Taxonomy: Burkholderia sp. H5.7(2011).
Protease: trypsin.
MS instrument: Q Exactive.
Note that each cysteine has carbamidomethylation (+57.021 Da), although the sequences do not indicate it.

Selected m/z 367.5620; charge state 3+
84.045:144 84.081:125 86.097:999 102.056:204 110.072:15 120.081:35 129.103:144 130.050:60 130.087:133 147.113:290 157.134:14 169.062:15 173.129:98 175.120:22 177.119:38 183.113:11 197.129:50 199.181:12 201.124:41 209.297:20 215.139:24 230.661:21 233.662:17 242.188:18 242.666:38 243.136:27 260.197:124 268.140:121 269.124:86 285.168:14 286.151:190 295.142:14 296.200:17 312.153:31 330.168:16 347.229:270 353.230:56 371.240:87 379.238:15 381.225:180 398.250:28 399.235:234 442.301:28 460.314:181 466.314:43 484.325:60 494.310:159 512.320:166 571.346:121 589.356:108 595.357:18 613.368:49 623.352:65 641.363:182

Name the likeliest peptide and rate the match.
ERILELSLK (confidence 0.99)

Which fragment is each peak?
84.045 (Imm-E-H2O), 84.081 (Imm-K-NH3), 86.097 (Imm-L/I), 102.056 (a1), 129.103 (y1-H2O), 130.087 (y1-NH3), 147.113 (y1), 173.129 (internal LS-CO), 183.113 (internal LS-H2O), 201.124 (internal LS), 215.139 (internal LE-CO), 230.661 (y4++), 242.188 (y2-H2O), 243.136 (internal LE), 260.197 (y2), 268.140 (b2-H2O), 269.124 (b2-NH3), 286.151 (b2), 312.153 (internal ELS-H2O), 330.168 (internal ELS), 347.229 (y3), 371.240 (a3), 381.225 (b3-H2O), 399.235 (b3), 442.301 (y4-H2O), 460.314 (y4), 484.325 (a4), 494.310 (b4-H2O), 512.320 (b4), 571.346 (y5-H2O), 589.356 (y5), 613.368 (a5), 623.352 (b5-H2O), 641.363 (b5)